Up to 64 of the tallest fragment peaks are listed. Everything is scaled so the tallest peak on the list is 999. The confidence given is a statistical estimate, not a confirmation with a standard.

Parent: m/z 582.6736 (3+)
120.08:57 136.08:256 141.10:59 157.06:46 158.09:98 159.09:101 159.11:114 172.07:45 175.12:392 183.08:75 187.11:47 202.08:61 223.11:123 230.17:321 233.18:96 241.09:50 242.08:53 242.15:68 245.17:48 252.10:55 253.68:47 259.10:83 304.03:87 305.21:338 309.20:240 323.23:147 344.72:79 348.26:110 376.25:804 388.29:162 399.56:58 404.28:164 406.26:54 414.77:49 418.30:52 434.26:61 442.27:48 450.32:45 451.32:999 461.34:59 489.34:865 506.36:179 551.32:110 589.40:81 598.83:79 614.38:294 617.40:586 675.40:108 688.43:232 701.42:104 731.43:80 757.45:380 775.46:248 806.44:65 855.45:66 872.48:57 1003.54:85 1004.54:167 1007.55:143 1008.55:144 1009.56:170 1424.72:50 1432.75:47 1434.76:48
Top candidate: (+304.21)-ALQASVGNSYK(+304.21) - 99%
Modified residues: a TMTpro tag on the N-terminus and a TMTpro tag on K11
Molecular formula: C65[13C]14H130N16[15N]4O23
Monoisotopic mass: 1744.9969 Da
Explained intensity: 58%
Backbone bonds with an ion: 9 of 10
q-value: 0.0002
From protein: Lysosome-associated membrane glycoprotein 1 (Lamp1, P14562)
Position in protein: 317-327
Neutral mass: 1744.999 Da
Order not shown by the fragments: G7-N8
Fragment matches: {"imm. Y": 136.08, "int. SV-CO": 159.11, "int. GN": 172.07, "int. SV": 187.11, "int. NS": 202.08, "int. GNS-H2O": 241.09, "int. LQ": 242.15, "int. GNS": 259.10, "whole tag": 305.21, "a1": 348.26, "b1": 376.25, "y1": 451.32, "a2": 461.34, "b2": 489.34, "a3": 589.40, "y2": 614.38, "b3": 617.40, "b4": 688.43, "y3": 701.42, "b5-H2O": 757.45, "b5": 775.46, "y5-NH3": 855.45, "y5": 872.48}

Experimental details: The origin of the sample is Rattus norvegicus. Sample conditions: strain: Wistar (RjHan:WI), male; material: liver; fraction: 1. Protein digestion was performed with trypsin. The spectra come from Q Exactive HF, and fragmentation was by HCD.